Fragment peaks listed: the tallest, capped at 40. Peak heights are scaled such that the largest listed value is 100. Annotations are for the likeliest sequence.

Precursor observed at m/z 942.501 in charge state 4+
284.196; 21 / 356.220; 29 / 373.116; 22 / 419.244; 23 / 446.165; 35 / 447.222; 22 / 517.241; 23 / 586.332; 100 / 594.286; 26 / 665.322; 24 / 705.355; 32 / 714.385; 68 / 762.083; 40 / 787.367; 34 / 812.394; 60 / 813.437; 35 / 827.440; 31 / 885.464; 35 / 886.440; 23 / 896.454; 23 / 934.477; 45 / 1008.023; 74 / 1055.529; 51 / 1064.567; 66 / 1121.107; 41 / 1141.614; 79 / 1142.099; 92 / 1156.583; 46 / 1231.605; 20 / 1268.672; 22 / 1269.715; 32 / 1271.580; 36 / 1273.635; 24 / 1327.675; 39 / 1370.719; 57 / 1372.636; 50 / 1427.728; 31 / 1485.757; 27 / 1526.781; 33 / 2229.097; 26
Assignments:
- 419.244: y(3)
- 1268.672: y(11)
- 827.440: y(14)^2
- 934.477: y(16)^2
- 1008.023: y(17)^2
- 1064.567: y(18)^2
- 1121.107: y(19)^2
- 356.220: b(3)
- 1427.728: b(13)
- 1526.781: b(14)
- 517.241: y(4)-17
- 705.355: b(13)-18^2
- 284.196: internal-LLG
Sequences that fit:
  LLELLGHYQESGSVIIFVDKQEHADGLLKDLMR | 90%
Cleavages seen: 9 of 32
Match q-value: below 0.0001
Protein match: Probable ATP-dependent RNA helicase DDX46 (Ddx46, Q569Z5)
Protein positions: 609-641
Protein's organism: Mus musculus

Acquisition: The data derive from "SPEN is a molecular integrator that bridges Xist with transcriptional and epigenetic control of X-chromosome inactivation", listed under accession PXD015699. Biological source: Mus musculus. Sample conditions: material: nuclear extract; extract: GFP-trap immunoprecipitate. Digestion protease: trypsin. Precursors were fragmented using HCD; instrument: Q Exactive HF-X.